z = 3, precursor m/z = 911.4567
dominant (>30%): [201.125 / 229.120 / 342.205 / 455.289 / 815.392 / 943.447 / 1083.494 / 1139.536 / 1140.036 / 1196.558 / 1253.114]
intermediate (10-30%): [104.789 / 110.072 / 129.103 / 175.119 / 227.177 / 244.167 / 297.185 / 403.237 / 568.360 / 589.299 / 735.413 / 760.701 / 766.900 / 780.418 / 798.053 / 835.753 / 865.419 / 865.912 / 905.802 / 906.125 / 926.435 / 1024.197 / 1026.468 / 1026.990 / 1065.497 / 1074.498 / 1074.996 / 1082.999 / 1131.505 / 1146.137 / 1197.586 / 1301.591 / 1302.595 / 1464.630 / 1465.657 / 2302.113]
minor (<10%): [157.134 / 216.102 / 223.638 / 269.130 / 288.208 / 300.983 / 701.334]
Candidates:
- DILLINTGYHKYGWDQPEADEVR, probability 99%
Mods: none | Precursor error: +8.8 ppm | Cleavages seen: 12 of 22 | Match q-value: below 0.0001 | From protein: Arylformamidase (DEACI_1601, A0A8S0W2S5) | Location: 113-135 | Species: Acididesulfobacillus acetoxydans | Neutral mass: 2731.348 Da | Stretches of unproven order: D1-I2, N6-Y9, H10-K11, G13-D15, P17-E18, A19-D20, E21-V22
Fragment ions: immonium H at 110.07, y1 at 175.12, a2 at 201.13, internal IL at 227.18, b2 at 229.12, b3 at 342.21, y3 at 403.24, b4 at 455.29, y5 at 589.30, y7 at 815.39, y14++ at 865.42, y8-NH3 at 926.44, y8 at 943.45, y18-NH3++ at 1074.50, y18-NH3++ M+1 at 1075.00, y18++ at 1083.00, y19++ at 1139.54, y19++ M+1 at 1140.04, y11 at 1301.59, y11 M+1 at 1302.60, y12 at 1464.63

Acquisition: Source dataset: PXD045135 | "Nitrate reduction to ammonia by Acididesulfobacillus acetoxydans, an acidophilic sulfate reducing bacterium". The sample comes from Acididesulfobacillus acetoxydans. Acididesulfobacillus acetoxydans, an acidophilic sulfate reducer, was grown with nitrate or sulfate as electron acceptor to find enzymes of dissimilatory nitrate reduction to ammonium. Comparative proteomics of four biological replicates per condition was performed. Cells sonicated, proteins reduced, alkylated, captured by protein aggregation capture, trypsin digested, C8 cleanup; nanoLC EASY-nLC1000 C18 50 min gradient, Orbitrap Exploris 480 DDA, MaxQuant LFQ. Sample conditions: strain: DSM 29876; material: cells; medium: anoxic basal medium with glycerol and yeast extract; time: mid-exponential phase; treatment: nitrate as electron acceptor (20 mM nitrate). Digest: trypsin. Mass spectrometer Orbitrap Exploris 480, fragmentation HCD.